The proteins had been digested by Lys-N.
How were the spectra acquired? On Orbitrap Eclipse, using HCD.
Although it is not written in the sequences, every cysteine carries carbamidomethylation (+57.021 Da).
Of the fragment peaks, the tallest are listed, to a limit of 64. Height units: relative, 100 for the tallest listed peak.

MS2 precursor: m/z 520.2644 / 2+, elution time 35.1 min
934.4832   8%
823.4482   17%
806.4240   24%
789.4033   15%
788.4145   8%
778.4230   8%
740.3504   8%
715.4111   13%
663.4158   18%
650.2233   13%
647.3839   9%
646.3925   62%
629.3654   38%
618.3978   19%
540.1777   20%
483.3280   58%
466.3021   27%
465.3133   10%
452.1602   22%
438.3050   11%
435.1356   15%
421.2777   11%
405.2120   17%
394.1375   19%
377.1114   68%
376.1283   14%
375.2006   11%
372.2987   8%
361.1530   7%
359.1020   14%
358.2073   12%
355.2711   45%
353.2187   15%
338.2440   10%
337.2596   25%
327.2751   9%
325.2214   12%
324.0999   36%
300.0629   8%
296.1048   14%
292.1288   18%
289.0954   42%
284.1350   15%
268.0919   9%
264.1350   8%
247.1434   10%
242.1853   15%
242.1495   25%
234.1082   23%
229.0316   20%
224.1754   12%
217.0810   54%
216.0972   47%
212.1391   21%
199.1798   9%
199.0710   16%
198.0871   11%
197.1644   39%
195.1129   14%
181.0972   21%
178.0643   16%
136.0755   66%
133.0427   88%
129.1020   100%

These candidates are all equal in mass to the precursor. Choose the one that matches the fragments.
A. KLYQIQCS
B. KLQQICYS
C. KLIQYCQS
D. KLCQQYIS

KLIQYCQS, option C.

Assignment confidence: 99%
Peak annotations:
133.0427 immonium C(cam)
136.0755 immonium Y
216.0972 y_2-H2O
217.0810 y_2-NH3
224.1754 b_2-H2O
234.1082 y_2
242.1495 internal-IQ
242.1853 b_2
264.1350 internal-QY-CO
289.0954 internal-CQ
292.1288 internal-QY
296.1048 internal-YC-CO
324.0999 internal-YC
327.2751 a_3
337.2596 b_3-H2O
338.2440 b_3-NH3
355.2711 b_3
376.1283 y_3-H2O
377.1114 y_3-NH3
394.1375 y_3
405.2120 internal-IQY
452.1602 internal-QYC
465.3133 b_4-H2O
466.3021 b_4-NH3
483.3280 b_4
540.1777 y_4-NH3
618.3978 a_5
629.3654 b_5-NH3
646.3925 b_5
778.4230 a_6
788.4145 b_6-H2O
789.4033 b_6-NH3
806.4240 b_6
934.4832 b_7